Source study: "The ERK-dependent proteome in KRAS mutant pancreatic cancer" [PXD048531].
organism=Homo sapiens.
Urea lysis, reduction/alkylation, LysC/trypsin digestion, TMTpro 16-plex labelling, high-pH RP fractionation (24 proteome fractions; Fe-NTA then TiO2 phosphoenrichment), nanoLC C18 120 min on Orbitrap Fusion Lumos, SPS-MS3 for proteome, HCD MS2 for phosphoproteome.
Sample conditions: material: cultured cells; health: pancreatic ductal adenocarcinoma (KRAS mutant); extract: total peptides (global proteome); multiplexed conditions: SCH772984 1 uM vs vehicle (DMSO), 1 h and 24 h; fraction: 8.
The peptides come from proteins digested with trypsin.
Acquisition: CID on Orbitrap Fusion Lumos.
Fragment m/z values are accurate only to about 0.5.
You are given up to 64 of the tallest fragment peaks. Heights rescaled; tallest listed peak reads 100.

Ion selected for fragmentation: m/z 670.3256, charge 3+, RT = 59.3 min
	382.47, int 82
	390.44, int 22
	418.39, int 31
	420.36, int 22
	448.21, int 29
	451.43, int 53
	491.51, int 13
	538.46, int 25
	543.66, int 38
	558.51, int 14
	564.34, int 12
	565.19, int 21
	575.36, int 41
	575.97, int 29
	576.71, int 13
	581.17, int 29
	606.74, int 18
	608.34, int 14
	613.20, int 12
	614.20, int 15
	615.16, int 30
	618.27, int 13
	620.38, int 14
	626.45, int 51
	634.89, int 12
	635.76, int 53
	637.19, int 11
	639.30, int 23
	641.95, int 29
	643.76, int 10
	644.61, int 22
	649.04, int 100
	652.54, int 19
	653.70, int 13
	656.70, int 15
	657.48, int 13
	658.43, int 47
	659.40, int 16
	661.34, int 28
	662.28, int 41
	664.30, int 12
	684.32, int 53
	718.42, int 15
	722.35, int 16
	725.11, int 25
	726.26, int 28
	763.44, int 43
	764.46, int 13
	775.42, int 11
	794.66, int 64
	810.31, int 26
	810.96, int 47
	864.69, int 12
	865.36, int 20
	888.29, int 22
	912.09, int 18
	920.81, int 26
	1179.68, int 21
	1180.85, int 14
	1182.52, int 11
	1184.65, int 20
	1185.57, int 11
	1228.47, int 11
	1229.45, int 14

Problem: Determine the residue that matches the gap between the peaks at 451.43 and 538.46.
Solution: It works out to 87.03, which fits serine (S) (residue mass 87.03).

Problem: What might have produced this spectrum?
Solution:
#1 [Acetyl]-MESPASSQPASMPQSK[TMTpro]	0.99

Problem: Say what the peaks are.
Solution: 382.47 y4 2+; 451.43 y1; 491.51 y6 2+; 538.46 y2; 575.36 y8 2+; 615.16 b12-H2O 2+; 639.30 y9 2+; 763.44 y4; 764.46 y4 isotope

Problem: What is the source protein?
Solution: Dual specificity mitogen-activated protein kinase kinase 3 (MAP2K3, P46734), residues 1 to 16.